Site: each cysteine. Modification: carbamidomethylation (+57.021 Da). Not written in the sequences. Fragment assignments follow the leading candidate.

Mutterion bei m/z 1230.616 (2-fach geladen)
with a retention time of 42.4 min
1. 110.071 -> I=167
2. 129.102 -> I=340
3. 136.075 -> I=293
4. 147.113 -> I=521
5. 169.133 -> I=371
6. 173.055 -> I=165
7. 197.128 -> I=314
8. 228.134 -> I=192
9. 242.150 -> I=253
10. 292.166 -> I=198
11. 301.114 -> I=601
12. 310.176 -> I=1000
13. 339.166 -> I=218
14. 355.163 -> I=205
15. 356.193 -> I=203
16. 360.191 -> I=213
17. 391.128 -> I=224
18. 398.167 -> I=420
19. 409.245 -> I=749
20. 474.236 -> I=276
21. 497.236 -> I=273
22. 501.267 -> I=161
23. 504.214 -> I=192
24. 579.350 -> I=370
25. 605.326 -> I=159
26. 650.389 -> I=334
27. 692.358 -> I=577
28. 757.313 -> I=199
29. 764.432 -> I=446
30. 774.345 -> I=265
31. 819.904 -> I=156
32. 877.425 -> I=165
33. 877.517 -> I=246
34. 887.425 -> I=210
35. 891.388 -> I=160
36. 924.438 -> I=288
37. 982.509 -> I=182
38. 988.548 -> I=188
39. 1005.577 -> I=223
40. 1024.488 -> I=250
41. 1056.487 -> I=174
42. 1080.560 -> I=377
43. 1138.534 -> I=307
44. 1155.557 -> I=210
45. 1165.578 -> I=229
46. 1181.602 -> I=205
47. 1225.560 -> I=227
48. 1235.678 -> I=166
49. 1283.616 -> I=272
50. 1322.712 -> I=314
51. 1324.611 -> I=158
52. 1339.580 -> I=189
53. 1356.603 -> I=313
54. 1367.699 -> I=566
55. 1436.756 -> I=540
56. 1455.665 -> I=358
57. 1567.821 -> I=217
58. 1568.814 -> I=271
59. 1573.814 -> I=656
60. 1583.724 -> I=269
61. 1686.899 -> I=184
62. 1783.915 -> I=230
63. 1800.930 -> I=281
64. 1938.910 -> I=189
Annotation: [(147.113, "y1 +K"), (310.176, "y2 +Y"), (409.245, "y3 +V"), (579.350, "y5 +GI"), (650.389, "y6 +A"), (764.432, "y7 +N"), (877.517, "y8 +L"), (1005.577, "y9 +Q"), (1235.678, "y11 +MV"), (1322.712, "y12 +S"), (1436.756, "y13 +N"), (1573.814, "y14 +H"), (1686.899, "y15 +I"), (1800.930, "y16 +N"), (982.509, "y17++ +Y"), (1080.560, "y19++ +PV"), (173.055, "b2 +GD"), (301.114, "b3 +Q"), (398.167, "b4 +P"), (497.236, "b5 +V"), (774.345, "b7 +YN"), (887.425, "b8 +I"), (1024.488, "b9 +H"), (1138.534, "b10 +N"), (1225.560, "b11 +S"), (1356.603, "b12 +M"), (1455.665, "b13 +V"), (1583.724, "b14 +Q"), (1938.910, "b18"), (129.102, "y1-H2O"), (292.166, "y2-H2O"), (988.548, "y9-NH3"), (1783.915, "y16-NH3"), (757.313, "b7-NH3"), (1339.580, "b12-NH3"), (169.133, "internal PV-CO"), (197.128, "internal PV"), (228.134, "internal NI"), (242.150, "internal QL"), (356.193, "internal QLN"), (360.191, "internal PVY"), (474.236, "internal PVYN"), (110.071, "immonium H"), (136.075, "immonium Y")]
Rank 1: GDQPVYNIHNSMVQLNAGIVYK - 99%
Modifications: none; Formula: C109H170N30O33S; Calculated monoisotopic mass: 2459.2267 Da; Explained intensity: 75%; Bond coverage: 20 of 21; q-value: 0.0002; Precursor neutral mass: 2459.217 Da; Residues whose order the peaks leave open: G1-D2

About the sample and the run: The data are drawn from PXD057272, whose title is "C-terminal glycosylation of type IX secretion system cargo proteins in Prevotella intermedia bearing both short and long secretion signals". Derived from Prevotella intermedia ATCC 25611 = DSM 20706. Recorded for this sample: strain: ATCC 25611; medium: brain-heart infusion and tryptic soy broth with hemin, vitamin K and cysteine; time: 24 h growth. Peptides were generated by digestion with trypsin. Instrument: Orbitrap Fusion Lumos.